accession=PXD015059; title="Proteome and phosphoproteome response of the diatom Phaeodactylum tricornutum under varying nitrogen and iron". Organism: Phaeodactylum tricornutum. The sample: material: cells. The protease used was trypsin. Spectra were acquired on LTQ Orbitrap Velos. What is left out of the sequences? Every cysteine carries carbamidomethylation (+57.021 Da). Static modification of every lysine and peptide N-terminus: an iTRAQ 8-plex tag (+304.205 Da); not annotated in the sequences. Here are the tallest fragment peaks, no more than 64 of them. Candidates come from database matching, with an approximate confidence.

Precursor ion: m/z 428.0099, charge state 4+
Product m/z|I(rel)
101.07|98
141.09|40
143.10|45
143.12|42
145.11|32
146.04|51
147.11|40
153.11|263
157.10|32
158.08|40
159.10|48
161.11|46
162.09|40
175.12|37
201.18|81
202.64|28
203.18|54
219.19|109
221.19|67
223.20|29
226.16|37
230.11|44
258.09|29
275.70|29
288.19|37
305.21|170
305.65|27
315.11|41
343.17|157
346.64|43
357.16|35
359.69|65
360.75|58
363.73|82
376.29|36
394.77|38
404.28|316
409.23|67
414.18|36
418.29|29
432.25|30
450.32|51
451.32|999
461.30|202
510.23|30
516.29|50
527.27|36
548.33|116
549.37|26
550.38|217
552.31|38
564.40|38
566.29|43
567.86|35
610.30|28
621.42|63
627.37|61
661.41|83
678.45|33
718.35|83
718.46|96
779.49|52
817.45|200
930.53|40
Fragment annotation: y1 at 451.32 | y1²⁺ at 226.16 | y2 at 550.38 | y2²⁺ at 275.70 | y4 at 779.49 | b1 at 404.28 | b2 at 461.30 | b5 at 817.45 | b6 at 930.53 | y3-NH3 at 661.41 | a1 at 376.29 | internal TQ at 230.11 | internal PC at 258.09 | internal GPC at 315.11 | internal PCV at 357.16 | internal GPCV at 414.18 | imm Q at 101.07 | tag ion at 305.21
ID: VGPCVITQVK, probability 99%
Calculated monoisotopic mass: 1708.0167 Da; Mass error: -3.6 ppm; Matched intensity: 51%; Bonds covered: 6 of 9; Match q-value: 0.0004; Observed mass: 1708.010 Da